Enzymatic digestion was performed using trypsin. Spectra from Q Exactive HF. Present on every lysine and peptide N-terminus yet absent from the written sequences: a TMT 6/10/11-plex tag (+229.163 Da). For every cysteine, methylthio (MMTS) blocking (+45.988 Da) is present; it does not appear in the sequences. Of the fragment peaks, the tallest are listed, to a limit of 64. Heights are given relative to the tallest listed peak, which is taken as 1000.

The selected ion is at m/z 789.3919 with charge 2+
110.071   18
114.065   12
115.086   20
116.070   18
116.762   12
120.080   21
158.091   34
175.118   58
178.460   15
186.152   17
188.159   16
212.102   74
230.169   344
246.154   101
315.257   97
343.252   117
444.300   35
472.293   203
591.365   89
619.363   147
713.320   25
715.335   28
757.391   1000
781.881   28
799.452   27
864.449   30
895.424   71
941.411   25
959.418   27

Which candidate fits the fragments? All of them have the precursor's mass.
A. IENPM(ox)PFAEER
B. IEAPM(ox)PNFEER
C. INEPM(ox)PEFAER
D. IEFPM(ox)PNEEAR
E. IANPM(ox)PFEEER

Answer: D
Counting the matched b and y ions gives 3 for A, 3 for B, 2 for C, 7 for D and 2 for E.

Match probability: 99%
Annotated peaks: 175.118 is y1 | 246.154 is y2 | 715.335 is y6 | 959.418 is y8 | 343.252 is b1 | 472.293 is b2 | 619.363 is b3 | 158.091 is y1-17 | 895.424 is y8-64 | 941.411 is y8-18 | 799.452 is b5-64 | 315.257 is a1 | 444.300 is a2 | 591.365 is a3 | 757.391 is precursor-64^2 | 120.080 is immonium F | 230.169 is intact tag